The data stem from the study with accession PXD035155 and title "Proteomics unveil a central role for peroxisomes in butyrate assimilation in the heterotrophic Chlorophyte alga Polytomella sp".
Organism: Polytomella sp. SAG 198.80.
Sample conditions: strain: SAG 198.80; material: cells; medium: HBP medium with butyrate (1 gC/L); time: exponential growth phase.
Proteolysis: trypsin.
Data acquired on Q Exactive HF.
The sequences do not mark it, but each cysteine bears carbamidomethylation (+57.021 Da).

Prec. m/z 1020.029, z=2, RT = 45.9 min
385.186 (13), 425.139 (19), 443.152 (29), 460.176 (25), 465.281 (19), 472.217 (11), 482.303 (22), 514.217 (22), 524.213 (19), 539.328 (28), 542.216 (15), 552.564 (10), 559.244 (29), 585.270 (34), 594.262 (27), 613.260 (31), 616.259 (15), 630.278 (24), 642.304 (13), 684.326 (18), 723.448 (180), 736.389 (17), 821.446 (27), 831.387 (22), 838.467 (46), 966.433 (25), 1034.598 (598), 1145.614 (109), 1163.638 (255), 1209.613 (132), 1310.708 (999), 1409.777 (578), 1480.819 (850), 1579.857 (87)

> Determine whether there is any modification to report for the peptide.
Negative.

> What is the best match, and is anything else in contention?
SSGGGNVAVFEPVDALGPPLR (99%)

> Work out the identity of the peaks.
y12 (1310.708), y14 (1480.819), y10 (1034.598), y13 (1409.777), y11 (1163.638), y7 (723.448), y11-H2O (1145.614), y15 (1579.857), y8 (838.467), b8-NH3 (613.260), b7 (559.244), b6-NH3 (443.152), y5 (539.328), y8-NH3 (821.446), b6 (460.176), b8 (630.278), y4 (482.303), y4-NH3 (465.281), b7-NH3 (542.216)

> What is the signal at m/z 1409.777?
m/z: 1409.777 | Ion: y13 | Description: the last 13 residues (VFEPVDALGPPLR), charge 1+

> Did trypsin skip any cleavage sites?
None were missed.

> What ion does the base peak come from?
m/z 1310.708 represents y12, namely the last 12 residues (FEPVDALGPPLR), charge 1+.